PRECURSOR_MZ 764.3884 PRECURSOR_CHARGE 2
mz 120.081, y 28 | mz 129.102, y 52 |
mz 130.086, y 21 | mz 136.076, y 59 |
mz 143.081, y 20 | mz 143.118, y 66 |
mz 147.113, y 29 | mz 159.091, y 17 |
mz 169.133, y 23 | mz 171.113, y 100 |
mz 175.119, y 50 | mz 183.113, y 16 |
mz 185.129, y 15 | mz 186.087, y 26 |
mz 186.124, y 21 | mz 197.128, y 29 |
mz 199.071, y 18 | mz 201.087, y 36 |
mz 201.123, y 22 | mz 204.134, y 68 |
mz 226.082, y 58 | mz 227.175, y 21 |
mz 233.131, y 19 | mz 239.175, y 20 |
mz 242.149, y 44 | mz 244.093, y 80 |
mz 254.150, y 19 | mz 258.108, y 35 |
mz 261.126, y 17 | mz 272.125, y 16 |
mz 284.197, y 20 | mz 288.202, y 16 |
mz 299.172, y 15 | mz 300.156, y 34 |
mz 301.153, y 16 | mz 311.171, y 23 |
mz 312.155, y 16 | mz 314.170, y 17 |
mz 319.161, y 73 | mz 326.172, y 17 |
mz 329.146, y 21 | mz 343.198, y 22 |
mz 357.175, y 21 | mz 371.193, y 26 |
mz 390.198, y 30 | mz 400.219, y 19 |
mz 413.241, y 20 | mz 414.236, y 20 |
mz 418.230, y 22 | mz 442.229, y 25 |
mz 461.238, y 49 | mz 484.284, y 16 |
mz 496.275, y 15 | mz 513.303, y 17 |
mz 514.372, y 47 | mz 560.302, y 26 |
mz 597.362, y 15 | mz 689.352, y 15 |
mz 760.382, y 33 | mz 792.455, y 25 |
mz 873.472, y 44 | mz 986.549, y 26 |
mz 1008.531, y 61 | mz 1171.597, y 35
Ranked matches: {"ENLYSEYDIILR": 0.99}
PTMs: none | Formula: C69H106N16O23 | Matched intensity: 23% | Organism: Proteus mirabilis | Order not fixed by the main ion series: E1-N2, S5-E6, Y7-D8
Fragment ions: Y immonium (136.08) | y1 (175.12) | b2-H2O (226.08) | b2 (244.09) | y2 (288.20) | b3 (357.18) | y4 (514.37) | y6 (792.46) | y8 (1008.53) | y9 (1171.60)
Probable second peptide in the scan: VAAEGIILAEVAADGK (2+, m/z 763.92): y1 (147.11) | b2 (171.11) | y2 (204.13) | b3 (242.15) | y3 (319.16) | b4 (371.19) | y4 (390.20) | y5 (461.24) | y6 (560.30) | y8 (760.38) | y9 (873.47) | y10 (986.55)

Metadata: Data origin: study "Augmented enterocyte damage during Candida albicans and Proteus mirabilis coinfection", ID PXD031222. The study's record names Candida albicans and Proteus mirabilis HI4320. Recorded for this sample: strain: HI4320; medium: KBM cell culture medium; treatment: none (unconditioned medium); time: 5 h. The proteins were cleaved with trypsin. Acquired on Q Exactive HF.